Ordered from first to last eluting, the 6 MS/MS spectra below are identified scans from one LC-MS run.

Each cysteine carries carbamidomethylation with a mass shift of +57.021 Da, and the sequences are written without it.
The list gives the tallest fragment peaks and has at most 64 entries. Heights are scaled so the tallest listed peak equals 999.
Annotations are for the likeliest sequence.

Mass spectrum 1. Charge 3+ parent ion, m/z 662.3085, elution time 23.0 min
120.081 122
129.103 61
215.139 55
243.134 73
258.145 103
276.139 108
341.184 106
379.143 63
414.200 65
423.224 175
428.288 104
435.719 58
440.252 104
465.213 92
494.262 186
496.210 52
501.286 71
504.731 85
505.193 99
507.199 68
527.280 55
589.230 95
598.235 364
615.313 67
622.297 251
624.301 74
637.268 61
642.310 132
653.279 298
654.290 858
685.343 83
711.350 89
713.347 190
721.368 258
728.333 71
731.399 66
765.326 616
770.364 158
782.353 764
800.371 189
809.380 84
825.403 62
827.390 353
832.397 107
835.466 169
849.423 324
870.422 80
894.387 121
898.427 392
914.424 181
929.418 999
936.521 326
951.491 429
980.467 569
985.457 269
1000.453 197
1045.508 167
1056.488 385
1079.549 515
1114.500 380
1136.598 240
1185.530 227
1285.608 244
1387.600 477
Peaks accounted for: 120.081 is Imm-F, 129.103 is y1-18, 258.145 is y2-18, 341.184 is int(PDK), 379.143 is int(CAF), 423.224 is y3, 440.252 is int(PDKV), 465.213 is y7^2+, 494.262 is y4, 507.199 is int(AFQC), 527.280 is int(PDKVS), 637.268 is y5-17, 642.310 is int(PDKVSD), 654.290 is y5, 685.343 is b7, 765.326 is y6-17, 782.353 is y6, 800.371 is b8, 929.418 is y7, 985.457 is b11, 1000.453 is y8, 1056.488 is b12, 1114.500 is y10, 1185.530 is y11, 1387.600 is y13
First choice: ASPDKVSDAGGAFQCAFEK, very strong, 99%

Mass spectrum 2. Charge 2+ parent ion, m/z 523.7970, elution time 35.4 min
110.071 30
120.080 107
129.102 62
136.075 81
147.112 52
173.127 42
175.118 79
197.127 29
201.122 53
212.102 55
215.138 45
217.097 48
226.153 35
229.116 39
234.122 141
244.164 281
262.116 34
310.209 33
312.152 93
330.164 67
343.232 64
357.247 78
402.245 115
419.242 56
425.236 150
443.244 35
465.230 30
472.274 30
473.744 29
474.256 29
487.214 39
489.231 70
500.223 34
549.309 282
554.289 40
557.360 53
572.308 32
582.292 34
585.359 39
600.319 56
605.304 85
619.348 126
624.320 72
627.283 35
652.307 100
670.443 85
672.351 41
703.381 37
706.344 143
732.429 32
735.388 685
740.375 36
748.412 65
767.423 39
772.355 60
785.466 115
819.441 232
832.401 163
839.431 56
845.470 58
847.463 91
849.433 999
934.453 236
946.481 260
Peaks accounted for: 120.080 is Imm-F, 129.102 is y1-18, 147.112 is y1, 226.153 is y2-18, 234.122 is a2, 244.164 is y2, 262.116 is b2, 343.232 is y3, 557.360 is y5, 670.443 is y6, 785.466 is y7
First choice: NFDLTIVPK, strong, 90%

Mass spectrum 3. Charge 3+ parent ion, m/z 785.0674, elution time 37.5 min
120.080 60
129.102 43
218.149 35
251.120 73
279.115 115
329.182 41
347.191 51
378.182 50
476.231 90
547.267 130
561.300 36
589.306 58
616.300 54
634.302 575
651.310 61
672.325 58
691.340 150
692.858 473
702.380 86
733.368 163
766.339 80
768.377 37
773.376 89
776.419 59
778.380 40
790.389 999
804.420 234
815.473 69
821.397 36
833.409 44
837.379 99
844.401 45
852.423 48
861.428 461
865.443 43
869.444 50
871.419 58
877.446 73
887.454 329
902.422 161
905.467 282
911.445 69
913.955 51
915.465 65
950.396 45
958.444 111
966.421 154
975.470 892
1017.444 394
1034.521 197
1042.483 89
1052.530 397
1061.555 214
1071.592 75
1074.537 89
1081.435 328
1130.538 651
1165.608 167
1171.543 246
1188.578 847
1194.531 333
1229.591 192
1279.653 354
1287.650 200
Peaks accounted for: 120.080 is Imm-F, 129.102 is y1-18, 218.149 is y2, 329.182 is y3-18, 347.191 is y3, 476.231 is y4, 547.267 is y5, 616.300 is b6-18, 634.302 is y6, 691.340 is b7, 733.368 is y7, 790.389 is y8, 804.420 is b8, 844.401 is y9-17, 861.428 is y9, 887.454 is b9-18, 905.467 is b9, 958.444 is y10-17, 975.470 is y10, 1034.521 is b10-18, 1052.530 is b10, 1074.537 is y11, 1165.608 is b11, 1171.543 is y13-17, 1188.578 is y13, 1279.653 is b13
First choice: SKFEAAGITFIGGVNAGVSAEEAK, very strong, 99%

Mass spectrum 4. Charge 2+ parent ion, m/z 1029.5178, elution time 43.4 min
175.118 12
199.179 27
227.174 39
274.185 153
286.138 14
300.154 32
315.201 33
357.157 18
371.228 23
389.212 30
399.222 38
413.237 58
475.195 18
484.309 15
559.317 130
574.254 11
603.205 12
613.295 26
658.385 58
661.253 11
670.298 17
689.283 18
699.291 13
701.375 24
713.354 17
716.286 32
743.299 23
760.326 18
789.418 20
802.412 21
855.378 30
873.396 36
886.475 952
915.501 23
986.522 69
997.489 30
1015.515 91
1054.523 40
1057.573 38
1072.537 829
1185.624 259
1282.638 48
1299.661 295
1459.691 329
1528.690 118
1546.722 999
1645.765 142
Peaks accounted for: 175.118 is y1, 199.179 is a2, 227.174 is b2, 274.185 is y2, 286.138 is int(ADV), 300.154 is int(LAD), 389.212 is y3, 399.222 is int(LADV), 413.237 is b4, 475.195 is int(SCNL), 559.317 is y5, 613.295 is int(PMVGID), 658.385 is y6, 789.418 is y7, 886.475 is y8, 1015.515 is y9, 1054.523 is y10-18, 1072.537 is y10, 1185.624 is y11, 1282.638 is y12-17, 1299.661 is y12, 1459.691 is y13, 1546.722 is y14
First choice: ILADVSCNLGEPMVGIDVR, very strong, 99%

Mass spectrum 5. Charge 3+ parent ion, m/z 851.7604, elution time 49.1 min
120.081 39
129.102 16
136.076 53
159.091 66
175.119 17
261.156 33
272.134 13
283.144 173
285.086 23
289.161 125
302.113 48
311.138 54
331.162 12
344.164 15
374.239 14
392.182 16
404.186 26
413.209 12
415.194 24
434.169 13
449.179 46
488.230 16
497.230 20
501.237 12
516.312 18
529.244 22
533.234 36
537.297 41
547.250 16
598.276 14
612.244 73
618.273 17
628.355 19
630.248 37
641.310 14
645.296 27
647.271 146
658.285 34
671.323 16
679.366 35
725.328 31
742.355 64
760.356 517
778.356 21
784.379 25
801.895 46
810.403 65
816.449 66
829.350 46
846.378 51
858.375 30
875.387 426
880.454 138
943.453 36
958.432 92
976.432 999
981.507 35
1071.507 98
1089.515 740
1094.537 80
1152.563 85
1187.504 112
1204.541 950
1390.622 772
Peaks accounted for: 129.102 is y1-18, 136.076 is Imm-Y, 261.156 is y2, 374.239 is y3, 434.169 is b4, 529.244 is b5-18, 537.297 is y4, 547.250 is b5, 829.350 is b8-17, 846.378 is b8, 880.454 is y7, 981.507 is y8, 1152.563 is y10
First choice: ANM[Oxidation]TIANNVTELIGNTPM[Oxidation]VYLNK, strong, 90%

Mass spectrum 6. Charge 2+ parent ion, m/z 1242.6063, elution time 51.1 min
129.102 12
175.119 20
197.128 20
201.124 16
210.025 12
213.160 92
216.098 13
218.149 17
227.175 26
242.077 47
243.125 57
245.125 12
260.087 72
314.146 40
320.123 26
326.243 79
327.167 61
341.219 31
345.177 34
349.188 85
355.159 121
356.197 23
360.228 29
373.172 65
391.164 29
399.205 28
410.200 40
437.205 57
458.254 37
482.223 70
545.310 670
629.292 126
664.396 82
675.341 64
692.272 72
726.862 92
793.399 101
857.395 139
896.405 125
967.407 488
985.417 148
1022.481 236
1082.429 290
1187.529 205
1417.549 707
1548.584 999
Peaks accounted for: 129.102 is y1-18, 213.160 is b2, 326.243 is b3, 482.223 is y4, 629.292 is y5, 664.396 is b6-17, 857.395 is y7, 1022.481 is y9-64, 1187.529 is y10
First choice: IVILNQAMEDGLTNDDIFSM[Oxidation]TK, strong, 90%

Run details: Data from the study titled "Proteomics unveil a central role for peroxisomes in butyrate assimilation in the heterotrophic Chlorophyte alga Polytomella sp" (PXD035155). This sample is of Polytomella sp. SAG 198.80 origin. Sample conditions: strain: SAG 198.80; material: cells; medium: HAP medium with acetate (1 gC/L); time: exponential growth phase. The enzyme used for digestion was trypsin. Spectra from Q Exactive HF.